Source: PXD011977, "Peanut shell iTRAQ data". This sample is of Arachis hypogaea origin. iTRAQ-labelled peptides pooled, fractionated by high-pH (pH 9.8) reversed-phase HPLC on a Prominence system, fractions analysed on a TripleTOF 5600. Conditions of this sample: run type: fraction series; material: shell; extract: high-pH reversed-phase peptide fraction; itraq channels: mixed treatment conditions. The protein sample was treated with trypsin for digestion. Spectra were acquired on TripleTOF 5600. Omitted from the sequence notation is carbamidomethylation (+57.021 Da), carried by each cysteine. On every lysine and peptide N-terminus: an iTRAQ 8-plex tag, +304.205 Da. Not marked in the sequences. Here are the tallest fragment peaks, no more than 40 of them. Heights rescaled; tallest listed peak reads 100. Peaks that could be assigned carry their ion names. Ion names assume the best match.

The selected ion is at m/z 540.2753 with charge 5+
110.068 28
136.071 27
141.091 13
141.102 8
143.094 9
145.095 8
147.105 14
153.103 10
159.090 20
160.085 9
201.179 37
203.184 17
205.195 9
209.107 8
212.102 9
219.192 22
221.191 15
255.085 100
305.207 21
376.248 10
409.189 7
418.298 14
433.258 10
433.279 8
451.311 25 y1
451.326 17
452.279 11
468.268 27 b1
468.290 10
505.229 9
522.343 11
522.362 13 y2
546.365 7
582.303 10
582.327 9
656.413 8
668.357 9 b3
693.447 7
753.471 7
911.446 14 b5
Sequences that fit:
#1 YAEDQVAFFNDYAEAHAK (highly likely)
Precursor mass error: +2.6 ppm
Share of listed intensity explained: 14%
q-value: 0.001
Precursor neutral mass: 2696.340 Da